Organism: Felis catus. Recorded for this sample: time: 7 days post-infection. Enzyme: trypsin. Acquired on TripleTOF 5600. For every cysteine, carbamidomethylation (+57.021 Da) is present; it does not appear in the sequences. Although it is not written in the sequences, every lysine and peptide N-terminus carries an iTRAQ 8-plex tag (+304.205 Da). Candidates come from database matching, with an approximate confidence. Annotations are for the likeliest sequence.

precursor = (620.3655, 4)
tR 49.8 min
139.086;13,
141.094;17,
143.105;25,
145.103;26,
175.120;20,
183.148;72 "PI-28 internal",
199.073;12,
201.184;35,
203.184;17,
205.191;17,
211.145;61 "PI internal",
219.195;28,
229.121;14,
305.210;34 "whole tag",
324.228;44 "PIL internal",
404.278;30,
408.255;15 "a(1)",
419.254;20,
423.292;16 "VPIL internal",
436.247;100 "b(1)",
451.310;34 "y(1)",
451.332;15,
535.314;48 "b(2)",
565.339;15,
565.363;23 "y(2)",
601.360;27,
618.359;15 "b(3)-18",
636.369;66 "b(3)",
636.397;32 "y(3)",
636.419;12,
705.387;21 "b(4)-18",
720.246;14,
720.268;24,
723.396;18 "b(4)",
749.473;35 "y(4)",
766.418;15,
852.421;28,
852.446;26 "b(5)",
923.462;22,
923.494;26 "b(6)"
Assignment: MVTSEALDGVPILVLANK - 99%
Mods: only the fixed ones; Chemical formula: C97[13C]14H192N26[15N]2O32S; Calculated mass: 2477.4389 Da; Mass error: -2.4 ppm; Cleavages seen: 10 of 17; Species: Felis catus; Observed mass: 2477.433 Da